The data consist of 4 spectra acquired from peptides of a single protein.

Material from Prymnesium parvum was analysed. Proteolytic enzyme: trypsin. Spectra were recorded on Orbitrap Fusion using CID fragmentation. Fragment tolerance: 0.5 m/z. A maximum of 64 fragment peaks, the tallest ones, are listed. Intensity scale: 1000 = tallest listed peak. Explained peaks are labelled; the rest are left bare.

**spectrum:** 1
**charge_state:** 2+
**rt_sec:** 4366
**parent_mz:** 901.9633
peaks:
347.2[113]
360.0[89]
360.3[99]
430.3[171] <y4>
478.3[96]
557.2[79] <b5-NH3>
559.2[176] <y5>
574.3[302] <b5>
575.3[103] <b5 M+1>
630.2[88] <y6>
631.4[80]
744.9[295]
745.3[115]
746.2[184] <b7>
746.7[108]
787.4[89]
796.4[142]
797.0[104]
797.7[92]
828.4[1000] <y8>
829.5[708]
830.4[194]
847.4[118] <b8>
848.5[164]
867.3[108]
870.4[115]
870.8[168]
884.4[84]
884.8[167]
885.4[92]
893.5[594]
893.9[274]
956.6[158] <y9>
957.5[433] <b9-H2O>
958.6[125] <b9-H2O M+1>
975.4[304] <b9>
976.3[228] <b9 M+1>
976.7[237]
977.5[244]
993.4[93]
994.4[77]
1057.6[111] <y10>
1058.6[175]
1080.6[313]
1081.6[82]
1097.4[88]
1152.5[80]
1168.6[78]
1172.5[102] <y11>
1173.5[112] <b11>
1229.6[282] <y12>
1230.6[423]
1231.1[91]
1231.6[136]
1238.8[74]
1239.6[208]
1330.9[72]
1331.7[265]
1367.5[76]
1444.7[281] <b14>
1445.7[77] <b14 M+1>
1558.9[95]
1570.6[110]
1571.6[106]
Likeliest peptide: VIM(ox)ITGDTQPTAEAIAR
Probability correct: 0.99

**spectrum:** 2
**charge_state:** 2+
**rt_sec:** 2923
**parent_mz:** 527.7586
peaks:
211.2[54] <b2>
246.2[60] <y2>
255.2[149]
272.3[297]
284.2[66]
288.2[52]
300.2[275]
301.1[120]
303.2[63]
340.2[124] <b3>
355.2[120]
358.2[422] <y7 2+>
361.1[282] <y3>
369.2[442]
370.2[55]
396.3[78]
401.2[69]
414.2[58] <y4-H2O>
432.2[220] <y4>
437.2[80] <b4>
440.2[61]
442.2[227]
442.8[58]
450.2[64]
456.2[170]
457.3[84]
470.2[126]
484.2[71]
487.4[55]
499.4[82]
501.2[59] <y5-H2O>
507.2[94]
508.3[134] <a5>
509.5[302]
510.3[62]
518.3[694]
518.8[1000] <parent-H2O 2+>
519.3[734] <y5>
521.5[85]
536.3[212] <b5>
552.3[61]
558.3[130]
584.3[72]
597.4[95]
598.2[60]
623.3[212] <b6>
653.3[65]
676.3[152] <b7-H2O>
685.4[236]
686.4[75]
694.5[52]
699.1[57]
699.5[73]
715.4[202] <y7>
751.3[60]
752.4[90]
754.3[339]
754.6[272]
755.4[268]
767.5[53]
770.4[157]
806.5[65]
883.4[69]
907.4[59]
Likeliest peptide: (pyro)-QVEPVSADAR
Probability correct: 0.99

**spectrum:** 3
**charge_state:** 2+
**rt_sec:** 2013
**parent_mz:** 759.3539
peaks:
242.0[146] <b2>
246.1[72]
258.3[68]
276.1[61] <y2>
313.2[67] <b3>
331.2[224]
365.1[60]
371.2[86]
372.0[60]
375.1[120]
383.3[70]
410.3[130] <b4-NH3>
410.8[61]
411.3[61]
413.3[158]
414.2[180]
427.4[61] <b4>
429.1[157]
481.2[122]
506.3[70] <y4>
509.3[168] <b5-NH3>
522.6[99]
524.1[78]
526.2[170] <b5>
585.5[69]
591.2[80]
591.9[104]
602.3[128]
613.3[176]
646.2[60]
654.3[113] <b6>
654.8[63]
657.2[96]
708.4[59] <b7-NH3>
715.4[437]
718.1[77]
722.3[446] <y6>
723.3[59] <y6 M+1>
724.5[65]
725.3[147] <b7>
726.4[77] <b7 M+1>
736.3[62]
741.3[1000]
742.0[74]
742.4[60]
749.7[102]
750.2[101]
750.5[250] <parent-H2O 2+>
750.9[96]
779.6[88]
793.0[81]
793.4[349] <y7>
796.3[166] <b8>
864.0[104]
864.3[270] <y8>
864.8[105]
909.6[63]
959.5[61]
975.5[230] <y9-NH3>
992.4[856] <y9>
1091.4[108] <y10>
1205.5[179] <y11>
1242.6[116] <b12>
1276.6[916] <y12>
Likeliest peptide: IQANVQAASEDDEK
Probability correct: 0.99

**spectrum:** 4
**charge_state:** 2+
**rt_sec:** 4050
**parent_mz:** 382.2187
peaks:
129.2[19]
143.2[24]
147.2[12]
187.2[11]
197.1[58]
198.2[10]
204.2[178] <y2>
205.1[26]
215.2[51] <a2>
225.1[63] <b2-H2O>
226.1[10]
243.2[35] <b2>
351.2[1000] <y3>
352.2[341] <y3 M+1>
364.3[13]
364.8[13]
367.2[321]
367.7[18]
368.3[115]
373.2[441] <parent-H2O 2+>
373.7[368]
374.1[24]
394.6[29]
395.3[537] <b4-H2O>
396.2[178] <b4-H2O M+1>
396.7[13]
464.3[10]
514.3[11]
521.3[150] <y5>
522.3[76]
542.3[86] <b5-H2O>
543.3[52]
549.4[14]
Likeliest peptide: EIGIFGK
Probability correct: 0.99

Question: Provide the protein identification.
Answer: P-type Ca(2+) transporter (AB1Y20_021595, A0AB34JMQ3).

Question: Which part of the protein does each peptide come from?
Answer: QVEPVSADAR (235-244), IQANVQAASEDDEK (279-292), VIMITGDTQPTAEAIAR (671-687), EIGIFGK (688-694).

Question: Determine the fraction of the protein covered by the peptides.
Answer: 4%, that is 48 of 1084 residues.